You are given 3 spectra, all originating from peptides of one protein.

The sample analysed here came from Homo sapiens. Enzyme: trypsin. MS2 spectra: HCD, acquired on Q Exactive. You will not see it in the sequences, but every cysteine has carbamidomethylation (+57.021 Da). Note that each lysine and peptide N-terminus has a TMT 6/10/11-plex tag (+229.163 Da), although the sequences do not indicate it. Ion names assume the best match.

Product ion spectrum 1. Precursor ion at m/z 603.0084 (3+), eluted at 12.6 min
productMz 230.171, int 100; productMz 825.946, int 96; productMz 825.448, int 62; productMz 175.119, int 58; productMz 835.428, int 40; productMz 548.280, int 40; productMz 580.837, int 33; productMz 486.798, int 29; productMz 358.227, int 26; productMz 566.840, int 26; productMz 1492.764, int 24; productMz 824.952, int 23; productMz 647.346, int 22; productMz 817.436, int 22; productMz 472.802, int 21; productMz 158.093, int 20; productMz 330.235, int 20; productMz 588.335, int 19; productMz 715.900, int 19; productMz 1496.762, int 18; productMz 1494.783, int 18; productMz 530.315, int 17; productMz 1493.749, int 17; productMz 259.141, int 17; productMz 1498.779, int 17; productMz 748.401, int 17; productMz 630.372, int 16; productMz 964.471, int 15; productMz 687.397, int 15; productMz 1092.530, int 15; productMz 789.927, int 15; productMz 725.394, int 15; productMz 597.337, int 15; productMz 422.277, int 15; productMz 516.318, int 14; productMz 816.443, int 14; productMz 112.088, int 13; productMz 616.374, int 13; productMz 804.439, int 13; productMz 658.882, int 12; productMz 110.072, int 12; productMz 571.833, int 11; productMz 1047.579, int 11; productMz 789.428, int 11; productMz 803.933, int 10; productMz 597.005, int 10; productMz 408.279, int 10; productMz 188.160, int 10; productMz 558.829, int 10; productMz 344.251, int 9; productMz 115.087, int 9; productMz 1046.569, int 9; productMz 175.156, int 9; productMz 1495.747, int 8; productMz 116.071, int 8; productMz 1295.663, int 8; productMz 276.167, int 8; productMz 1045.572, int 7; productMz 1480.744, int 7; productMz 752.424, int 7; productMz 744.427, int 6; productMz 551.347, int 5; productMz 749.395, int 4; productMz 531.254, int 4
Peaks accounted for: 175.119 [y1 +R] | 276.167 [y2 +T] | 548.280 [y6] | 647.346 [y7 +V] | 748.401 [y8 +T] | 835.428 [y9 +S] | 964.471 [y10 +E] | 1092.530 [y11 +Q] | 725.394 [y12^2+ +K] | 358.227 [b1 +Q] | 422.277 [b3^2+ +KQ] | 486.798 [b4^2+ +E] | 530.315 [b5^2+ +S] | 580.837 [b6^2+ +T] | 630.372 [b7^2+ +V] | 658.882 [b8^2+ +G] | 687.397 [b9^2+ +G] | 715.900 [b10^2+ +G] | 158.093 [y1-NH3] | 259.141 [y2-NH3] | 531.254 [y6-NH3] | 571.833 [b6-H2O^2+] | 330.235 [a1] | 597.005 [precursor-H2O^3+] | 597.337 [precursor-NH3^3+] | 112.088 [immonium R-NH3] | 230.171 [whole tag]
ID: QKQESTVGGGTTR (confidence 99%)

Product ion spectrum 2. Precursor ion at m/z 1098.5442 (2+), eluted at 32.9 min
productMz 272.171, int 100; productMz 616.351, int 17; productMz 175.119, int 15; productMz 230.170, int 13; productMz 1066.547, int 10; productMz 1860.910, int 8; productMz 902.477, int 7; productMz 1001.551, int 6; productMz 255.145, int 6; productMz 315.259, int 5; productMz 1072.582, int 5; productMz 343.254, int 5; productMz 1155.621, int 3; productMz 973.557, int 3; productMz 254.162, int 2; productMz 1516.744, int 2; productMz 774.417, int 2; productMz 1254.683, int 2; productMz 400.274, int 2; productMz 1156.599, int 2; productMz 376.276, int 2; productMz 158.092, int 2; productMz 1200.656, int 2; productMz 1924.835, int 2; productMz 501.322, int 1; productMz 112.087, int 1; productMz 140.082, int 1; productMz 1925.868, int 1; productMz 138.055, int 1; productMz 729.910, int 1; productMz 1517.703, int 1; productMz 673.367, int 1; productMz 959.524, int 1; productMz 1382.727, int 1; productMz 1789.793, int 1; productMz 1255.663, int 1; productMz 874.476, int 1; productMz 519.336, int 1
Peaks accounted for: 175.119 [y1 +R] | 272.171 [y2 +P] | 343.254 [b1 +I] | 400.274 [b2 +G] | 501.322 [b3 +T] | 616.351 [b4 +D] | 673.367 [b5 +G] | 774.417 [b6 +T] | 902.477 [b7 +Q] | 1001.551 [b8 +V] | 1072.582 [b9 +A] | 158.092 [y1-NH3] | 254.162 [y2-H2O] | 255.145 [y2-NH3] | 1516.744 [y14-CH4SO] | 1155.621 [b10-CH4SO] | 1254.683 [b11-CH4SO] | 1860.910 [b16-CH4SO] | 315.259 [a1] | 874.476 [a7] | 973.557 [a8] | 1066.547 [precursor-CH4SO^2+] | 112.087 [immonium R-NH3] | 230.170 [whole tag]
ID: IGTDGTQVAM(+15.99)VQFTDDPR (confidence 99%)

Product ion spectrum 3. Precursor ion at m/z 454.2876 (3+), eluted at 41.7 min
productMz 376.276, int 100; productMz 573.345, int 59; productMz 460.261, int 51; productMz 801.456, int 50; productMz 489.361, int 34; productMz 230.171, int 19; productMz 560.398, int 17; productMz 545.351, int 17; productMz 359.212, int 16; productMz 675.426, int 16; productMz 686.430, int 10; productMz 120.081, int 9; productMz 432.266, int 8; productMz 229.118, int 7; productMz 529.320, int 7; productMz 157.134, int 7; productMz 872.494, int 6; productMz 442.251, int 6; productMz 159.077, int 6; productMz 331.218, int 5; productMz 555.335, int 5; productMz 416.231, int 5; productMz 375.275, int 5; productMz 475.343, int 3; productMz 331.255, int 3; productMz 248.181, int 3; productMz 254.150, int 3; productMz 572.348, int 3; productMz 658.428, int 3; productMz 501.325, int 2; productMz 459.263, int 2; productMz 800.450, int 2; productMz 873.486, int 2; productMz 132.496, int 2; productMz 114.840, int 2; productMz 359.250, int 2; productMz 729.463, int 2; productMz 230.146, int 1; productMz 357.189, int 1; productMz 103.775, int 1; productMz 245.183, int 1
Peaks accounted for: 376.276 [y1 +K] | 489.361 [y2 +I] | 245.183 [y2^2+] | 560.398 [y3 +A] | 675.426 [y4 +D] | 359.212 [b1 +E] | 460.261 [b2 +T] | 573.345 [b3 +L] | 686.430 [b4 +L] | 801.456 [b5 +D] | 872.494 [b6 +A] | 359.250 [y1-NH3] | 442.251 [b2-H2O] | 555.335 [b3-H2O] | 331.218 [a1] | 432.266 [a2] | 545.351 [a3] | 229.118 [int. LD] | 230.171 [whole tag]
ID: ETLLDAIK (confidence 99%)

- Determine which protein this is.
  Collagen alpha-1(XIV) chain (COL14A1, Q05707).